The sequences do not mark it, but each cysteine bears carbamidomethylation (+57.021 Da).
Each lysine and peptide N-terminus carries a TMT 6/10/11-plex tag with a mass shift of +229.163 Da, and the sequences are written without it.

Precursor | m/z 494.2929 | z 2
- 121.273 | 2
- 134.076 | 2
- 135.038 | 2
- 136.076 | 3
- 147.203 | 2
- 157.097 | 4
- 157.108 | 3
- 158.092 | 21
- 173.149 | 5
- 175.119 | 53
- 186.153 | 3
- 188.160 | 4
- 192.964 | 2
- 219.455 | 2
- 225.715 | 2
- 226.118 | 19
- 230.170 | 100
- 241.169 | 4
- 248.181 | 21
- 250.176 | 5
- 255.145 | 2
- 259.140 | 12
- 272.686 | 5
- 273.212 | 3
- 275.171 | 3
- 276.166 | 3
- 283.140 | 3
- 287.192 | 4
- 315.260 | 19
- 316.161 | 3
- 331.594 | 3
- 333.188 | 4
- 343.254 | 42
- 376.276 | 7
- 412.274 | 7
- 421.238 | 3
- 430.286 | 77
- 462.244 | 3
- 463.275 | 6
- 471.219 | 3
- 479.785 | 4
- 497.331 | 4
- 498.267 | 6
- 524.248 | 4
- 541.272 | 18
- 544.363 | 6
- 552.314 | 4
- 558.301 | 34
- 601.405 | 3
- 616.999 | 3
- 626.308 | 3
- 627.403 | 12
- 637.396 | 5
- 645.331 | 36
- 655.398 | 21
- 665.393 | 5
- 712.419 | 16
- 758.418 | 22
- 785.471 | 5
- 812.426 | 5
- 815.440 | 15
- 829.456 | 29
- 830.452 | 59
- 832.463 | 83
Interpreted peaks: 230.170 tag ion | 430.286 b2 | 175.119 y1 | 343.254 b1 | 645.331 y6 | 558.301 y5 | 655.398 b4 | 158.092 y1-17 | 226.118 int(PQ) | 315.260 a1 | 541.272 y5-17 | 712.419 b5 | 259.140 y2-17 | 627.403 a4 | 412.274 b2-18 | 333.188 y3 | 316.161 y3-17 | 283.140 int(PQG) | 276.166 y2 | 157.108 y1-18
Match: LSPQGTR, very likely, 95%
Formula: C39[13C]4H75N12[15N]O13; Theoretical neutral mass: 986.5712 Da; Error: +0.1 ppm; Intensity explained: 57%; Backbone bonds with an ion: 5 of 6; Source protein: Latent-transforming growth factor beta-binding protein 4 (LTBP4, Q8N2S1); Residues: 578-584; Measured neutral mass: 986.571 Da; Order not fixed by the main ion series: P3-Q4

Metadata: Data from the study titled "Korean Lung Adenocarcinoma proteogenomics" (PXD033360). The sample was sourced from Homo sapiens. Sample details: material: lung tissue; clinical group: never-smoker lung adenocarcinoma without EGFR or ALK alteration; extract: tryptic peptides, high-pH reversed-phase fraction, global proteome; fraction: 21. The protease here was trypsin. Acquisition: HCD on Q Exactive.